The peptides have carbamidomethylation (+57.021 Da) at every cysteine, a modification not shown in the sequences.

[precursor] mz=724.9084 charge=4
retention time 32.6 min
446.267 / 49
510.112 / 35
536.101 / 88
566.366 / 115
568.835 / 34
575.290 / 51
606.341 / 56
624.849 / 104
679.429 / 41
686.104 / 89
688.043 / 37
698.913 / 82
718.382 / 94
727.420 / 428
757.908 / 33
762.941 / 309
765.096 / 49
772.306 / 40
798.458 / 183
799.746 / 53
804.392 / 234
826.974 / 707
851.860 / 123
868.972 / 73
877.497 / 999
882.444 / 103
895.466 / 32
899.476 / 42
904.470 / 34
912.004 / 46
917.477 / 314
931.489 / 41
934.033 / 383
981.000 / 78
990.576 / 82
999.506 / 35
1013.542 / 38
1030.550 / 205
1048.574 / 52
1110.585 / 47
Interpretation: (+42.01)-ASYTPKNILITGAAGFIASHVANRLIR
Chance of being right: 0.55
Close rivals: ASYTPK(+42.01)NILITGAAGFIASHVANRLIR 0.35
The fragments leave the site open.
Protein's organism: Arabidopsis thaliana
Identified fragments, assuming the first: y10++ (568.84), y12++ (698.91), y13++ (727.42), y14++ (762.94), y15++ (798.46), y16++ (826.97), y17++ (877.50), y18++ (934.03), y19++ (990.58), b7+ (804.39), b8+ (917.48), b9+ (1030.55), y17-NH3++ (868.97), b8-H2O+ (899.48), b9-NH3+ (1013.54), int. PKNIL (566.37)

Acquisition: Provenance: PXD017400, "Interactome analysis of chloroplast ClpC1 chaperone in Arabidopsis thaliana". Taxon: Arabidopsis thaliana. Experimental condition: material: rosette leaf, StrepTactin affinity eluate. Proteins were subjected to digestion with trypsin. The measurements were made on Q Exactive.